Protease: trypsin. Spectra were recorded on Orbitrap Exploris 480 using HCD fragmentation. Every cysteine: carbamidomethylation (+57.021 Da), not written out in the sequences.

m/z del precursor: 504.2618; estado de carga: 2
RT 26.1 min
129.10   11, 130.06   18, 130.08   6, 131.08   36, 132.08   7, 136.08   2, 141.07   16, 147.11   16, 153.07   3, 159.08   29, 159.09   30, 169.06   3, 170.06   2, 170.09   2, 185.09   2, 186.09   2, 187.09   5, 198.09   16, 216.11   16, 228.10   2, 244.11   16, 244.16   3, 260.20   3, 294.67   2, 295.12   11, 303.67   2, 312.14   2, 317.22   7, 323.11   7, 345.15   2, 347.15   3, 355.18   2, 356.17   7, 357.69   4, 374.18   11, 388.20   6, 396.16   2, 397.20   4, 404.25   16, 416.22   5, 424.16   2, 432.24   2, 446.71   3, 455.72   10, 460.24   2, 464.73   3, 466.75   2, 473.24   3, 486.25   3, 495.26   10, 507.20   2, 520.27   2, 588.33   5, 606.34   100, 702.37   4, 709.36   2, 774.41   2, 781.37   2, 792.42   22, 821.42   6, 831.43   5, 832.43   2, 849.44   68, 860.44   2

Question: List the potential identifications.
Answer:
  GTGWTTSGLK, 99%

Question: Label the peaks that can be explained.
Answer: 129.10 = y1-H2O; 130.08 = y1-NH3; 131.08 = a2; 141.07 = b2-H2O; 147.11 = y1; 159.08 = b2; 159.09 = Imm-W; 198.09 = b3-H2O; 216.11 = internal-GW-CO; 244.11 = internal-GW; 260.20 = y2; 294.67 = y6-H2O(2+); 303.67 = y6(2+); 317.22 = y3; 345.15 = internal-TGW; 347.15 = internal-TTSG; 388.20 = y7-NH3(2+); 404.25 = y4; 416.22 = y8-H2O(2+); 466.75 = y9-H2O(2+); 495.26 = prec-H2O(2+); 588.33 = y6-H2O; 606.34 = y6; 774.41 = y7-H2O; 792.42 = y7; 831.43 = y8-H2O; 849.44 = y8

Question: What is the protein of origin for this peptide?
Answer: Nsp1_C domain-containing protein (npp-11, O01576), residues 560 to 569.

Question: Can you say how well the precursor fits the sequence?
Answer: The mass error is +0.7 ppm, as the calculated m/z is 504.2615.

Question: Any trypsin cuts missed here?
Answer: No missed cleavages.

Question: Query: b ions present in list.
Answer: b2.